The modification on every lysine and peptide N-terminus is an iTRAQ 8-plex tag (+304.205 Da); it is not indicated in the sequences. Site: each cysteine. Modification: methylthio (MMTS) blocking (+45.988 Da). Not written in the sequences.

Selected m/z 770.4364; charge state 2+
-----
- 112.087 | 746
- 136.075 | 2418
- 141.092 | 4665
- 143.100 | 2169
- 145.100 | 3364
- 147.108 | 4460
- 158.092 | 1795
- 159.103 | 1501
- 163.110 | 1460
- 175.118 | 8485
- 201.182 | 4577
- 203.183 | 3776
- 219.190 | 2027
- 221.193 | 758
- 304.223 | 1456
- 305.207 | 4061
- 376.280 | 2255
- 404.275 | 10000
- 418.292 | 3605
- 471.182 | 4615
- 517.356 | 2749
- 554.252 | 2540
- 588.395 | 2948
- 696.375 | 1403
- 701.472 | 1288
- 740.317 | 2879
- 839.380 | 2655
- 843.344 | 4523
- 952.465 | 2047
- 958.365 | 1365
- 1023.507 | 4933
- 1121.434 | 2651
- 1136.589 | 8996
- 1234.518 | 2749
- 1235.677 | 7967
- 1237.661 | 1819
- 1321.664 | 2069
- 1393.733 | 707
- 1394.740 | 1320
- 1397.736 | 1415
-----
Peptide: VLAIVGESYER
Probability: 99%
Elemental formula: C62[13C]7H114N17[15N]O21; Calculated monoisotopic mass: 1538.8611 Da; Matched intensity: 48%; Bond coverage: 7 of 10
Annotation: imm R-17 (112.087), imm Y (136.075), y1-17 (158.092), y1 (175.118), whole tag (305.207), a1 (376.280), b1 (404.275), b2 (517.356), y4 (554.252), b3 (588.395), b4 (701.472), y6 (740.317), y7 (839.380), y8 (952.465), y9 (1023.507), y10 (1136.589)

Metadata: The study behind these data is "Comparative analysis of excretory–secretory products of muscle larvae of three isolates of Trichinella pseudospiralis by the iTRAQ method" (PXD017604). The sample under study is from Trichinella pseudospiralis. Sample conditions: material: excretory-secretory products of muscle larvae; time: muscle larva stage; isolates mixed: USA, Australia, Russia (2 channels each). The protease used was trypsin. Acquisition was done on Q Exactive.